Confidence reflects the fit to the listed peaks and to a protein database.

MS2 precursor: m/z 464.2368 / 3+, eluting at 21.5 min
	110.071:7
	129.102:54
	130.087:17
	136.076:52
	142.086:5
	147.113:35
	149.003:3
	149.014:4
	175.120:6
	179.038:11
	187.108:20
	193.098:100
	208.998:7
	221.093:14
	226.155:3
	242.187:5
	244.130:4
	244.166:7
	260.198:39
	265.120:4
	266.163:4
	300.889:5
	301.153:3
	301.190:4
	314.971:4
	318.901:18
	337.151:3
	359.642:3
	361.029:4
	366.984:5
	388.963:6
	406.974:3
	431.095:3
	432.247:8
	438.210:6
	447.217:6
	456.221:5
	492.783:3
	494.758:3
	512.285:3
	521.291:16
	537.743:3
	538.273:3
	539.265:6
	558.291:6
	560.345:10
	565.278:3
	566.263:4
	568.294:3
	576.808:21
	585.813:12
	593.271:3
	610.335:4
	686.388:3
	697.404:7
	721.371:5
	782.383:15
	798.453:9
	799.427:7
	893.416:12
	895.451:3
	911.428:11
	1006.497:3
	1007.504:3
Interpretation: GYEGK(+58.01)THKGDIK
Estimated confidence: 75%
Competing matches: something unlisted (25%)
Peak identities: 147.113 (y1+) | 260.198 (y2+) | 432.247 (y4+) | 560.345 (y5+) | 697.404 (y6+) | 798.453 (y7+) | 492.783 (y8++) | 521.291 (y9++) | 585.813 (y10++) | 221.093 (b2+) | 566.263 (b10++) | 129.102 (y1-H2O+) | 130.087 (y1-NH3+) | 242.187 (y2-H2O+) | 512.285 (y9-H2O++) | 576.808 (y10-H2O++) | 193.098 (a2+) | 244.130 (int. GK(+58.01)) | 266.163 (int. HK) | 301.153 (int. KGD) | 438.210 (int. HKGD) | 110.071 (imm H) | 136.076 (imm Y)

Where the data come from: Species: Homo sapiens. Sample details: material: immortalized podocytes, streptavidin pulldown; treatment: BioID bait Cdc42; genotype: wild type. The digestion used trypsin. Data acquired on Orbitrap Fusion.